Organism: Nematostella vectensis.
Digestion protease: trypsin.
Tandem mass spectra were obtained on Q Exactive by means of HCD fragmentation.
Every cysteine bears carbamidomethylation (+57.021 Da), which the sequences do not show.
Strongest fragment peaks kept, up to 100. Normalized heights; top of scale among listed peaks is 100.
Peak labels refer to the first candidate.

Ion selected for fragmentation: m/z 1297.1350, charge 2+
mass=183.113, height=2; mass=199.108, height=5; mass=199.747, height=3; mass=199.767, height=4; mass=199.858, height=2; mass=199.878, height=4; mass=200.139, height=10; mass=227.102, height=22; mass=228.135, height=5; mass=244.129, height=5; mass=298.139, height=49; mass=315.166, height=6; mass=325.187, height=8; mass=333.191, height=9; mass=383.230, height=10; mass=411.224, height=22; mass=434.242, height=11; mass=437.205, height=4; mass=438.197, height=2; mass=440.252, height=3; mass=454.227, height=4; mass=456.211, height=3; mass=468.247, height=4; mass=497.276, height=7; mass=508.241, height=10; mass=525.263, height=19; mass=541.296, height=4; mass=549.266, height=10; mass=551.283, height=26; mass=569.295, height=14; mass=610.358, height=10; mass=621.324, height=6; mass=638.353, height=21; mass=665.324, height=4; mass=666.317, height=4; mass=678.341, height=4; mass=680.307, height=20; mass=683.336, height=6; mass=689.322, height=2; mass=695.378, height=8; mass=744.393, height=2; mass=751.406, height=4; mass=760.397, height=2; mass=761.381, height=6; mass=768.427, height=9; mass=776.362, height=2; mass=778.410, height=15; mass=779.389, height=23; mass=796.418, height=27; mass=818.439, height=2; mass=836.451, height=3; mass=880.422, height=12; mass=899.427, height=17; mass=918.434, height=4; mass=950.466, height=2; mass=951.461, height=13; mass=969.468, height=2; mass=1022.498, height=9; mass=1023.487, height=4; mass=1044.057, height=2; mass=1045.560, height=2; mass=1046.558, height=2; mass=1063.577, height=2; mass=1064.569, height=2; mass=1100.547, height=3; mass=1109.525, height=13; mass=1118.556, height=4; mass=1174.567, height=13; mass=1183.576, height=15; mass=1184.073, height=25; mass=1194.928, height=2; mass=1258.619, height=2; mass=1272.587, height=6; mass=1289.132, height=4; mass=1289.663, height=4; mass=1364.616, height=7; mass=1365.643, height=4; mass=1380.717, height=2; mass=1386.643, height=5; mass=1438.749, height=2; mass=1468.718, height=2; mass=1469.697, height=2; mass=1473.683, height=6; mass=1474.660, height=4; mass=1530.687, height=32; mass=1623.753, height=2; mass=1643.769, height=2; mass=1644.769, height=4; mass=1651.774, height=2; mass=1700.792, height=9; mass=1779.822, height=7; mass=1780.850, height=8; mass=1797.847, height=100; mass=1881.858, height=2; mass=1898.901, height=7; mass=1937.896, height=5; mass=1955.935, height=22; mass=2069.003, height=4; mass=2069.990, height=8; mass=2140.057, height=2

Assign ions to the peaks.
y2 +WK 333.191
y3 +T 434.242
y4 +D 549.266
y5 +M 680.307
y6 +V 779.389
y7 +T 880.422
y8 +A 951.461
y9 +A 1022.498
y10 +S 1109.525
y11 +Y 1272.587
y12 +N 1386.643
y13 +S 1473.683
y14 +G 1530.687
y15 +I 1643.769
y16 +G 1700.792
y17 +P 1797.847
y17++ 899.427
y18 +T 1898.901
y19 +G 1955.935
y20 +L 2069.003
y21 +A 2140.057
y23++ +PE 1183.576
b2 +NL 228.135
b3 +P 325.187
b4 +E 454.227
b5 +A 525.263
b6 +L 638.353
b7 +G 695.378
b8 +T 796.418
b11 +PGI 1063.577
y17-H2O 1779.822
y17-NH3 1780.850
y18-NH3 1881.858
y19-H2O 1937.896
y19-H2O++ 969.468
y23-H2O++ 1174.567
b4-NH3 437.205
b5-NH3 508.241
b6-NH3 621.324
b7-NH3 678.341
b8-H2O 778.410
b11-H2O 1045.560
b11-NH3 1046.558
a2 200.139
a6 610.358
a8 768.427
int TP 199.108
int PE 227.102
int AAT 244.129
int PEA 298.139
int GIGS 315.166
int LPEA 411.224
int PEALG 468.247
int PEALGT 569.295
y23++ M+1 1184.073
y20 M+1 2069.990

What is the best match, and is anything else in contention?
NLPEALGTPGIGSNYSAATVMDTWK, 0.99